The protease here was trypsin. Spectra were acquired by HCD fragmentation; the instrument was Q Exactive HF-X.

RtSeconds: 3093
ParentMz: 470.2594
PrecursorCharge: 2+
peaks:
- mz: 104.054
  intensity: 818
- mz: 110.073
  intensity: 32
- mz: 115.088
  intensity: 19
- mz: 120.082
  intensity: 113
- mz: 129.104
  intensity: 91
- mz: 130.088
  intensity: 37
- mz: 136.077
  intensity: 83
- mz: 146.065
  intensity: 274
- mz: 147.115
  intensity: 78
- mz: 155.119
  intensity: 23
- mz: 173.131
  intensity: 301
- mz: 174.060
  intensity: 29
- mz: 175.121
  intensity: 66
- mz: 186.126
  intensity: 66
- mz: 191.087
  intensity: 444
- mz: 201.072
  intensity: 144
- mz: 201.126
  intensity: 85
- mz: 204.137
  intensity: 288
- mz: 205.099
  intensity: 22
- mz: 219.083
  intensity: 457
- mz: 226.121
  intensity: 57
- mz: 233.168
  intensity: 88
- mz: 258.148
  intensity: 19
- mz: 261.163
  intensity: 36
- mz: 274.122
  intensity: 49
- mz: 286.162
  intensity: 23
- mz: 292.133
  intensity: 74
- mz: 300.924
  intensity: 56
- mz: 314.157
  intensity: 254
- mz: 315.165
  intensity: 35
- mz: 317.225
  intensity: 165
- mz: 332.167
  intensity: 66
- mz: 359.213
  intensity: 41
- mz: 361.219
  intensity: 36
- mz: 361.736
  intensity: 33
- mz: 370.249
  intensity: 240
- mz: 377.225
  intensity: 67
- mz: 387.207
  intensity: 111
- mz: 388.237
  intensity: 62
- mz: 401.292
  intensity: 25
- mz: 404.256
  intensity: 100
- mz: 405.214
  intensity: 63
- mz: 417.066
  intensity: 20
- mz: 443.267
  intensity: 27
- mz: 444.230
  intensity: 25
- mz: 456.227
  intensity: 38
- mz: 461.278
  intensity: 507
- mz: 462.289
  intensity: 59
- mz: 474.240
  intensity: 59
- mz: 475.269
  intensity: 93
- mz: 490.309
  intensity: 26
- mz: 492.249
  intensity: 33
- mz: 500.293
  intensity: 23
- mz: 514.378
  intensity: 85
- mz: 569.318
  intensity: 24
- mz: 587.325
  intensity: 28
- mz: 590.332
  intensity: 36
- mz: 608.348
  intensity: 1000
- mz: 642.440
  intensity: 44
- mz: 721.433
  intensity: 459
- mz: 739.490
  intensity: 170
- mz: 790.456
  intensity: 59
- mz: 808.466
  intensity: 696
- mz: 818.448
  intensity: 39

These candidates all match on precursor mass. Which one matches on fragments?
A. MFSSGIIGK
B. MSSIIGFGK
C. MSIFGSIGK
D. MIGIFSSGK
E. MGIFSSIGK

Candidate C.

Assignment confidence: 99%
Annotated peaks: 608.35 [y6], 104.05 [M immonium], 808.47 [y8], 461.28 [y5], 721.43 [y7], 219.08 [b2], 191.09 [a2], 173.13 [int(SI-28)], 204.14 [y2], 314.16 [b3-18], 317.23 [y3], 201.07 [b2-18], 120.08 [F immonium], 404.26 [y4], 129.10 [y1-18], 233.17 [int(IF-28)], 201.13 [int(SI)], 147.12 [y1], 292.13 [int(FGS)], 186.13 [y2-18], 332.17 [b3], 790.46 [y8-18], 274.12 [int(FGS-18)], 130.09 [y1-17], 361.22 [y7(2+)], 590.33 [y6-18], 261.16 [int(IF)], 443.27 [y5-18], 205.10 [int(FG)], 258.15 [int(GSI)]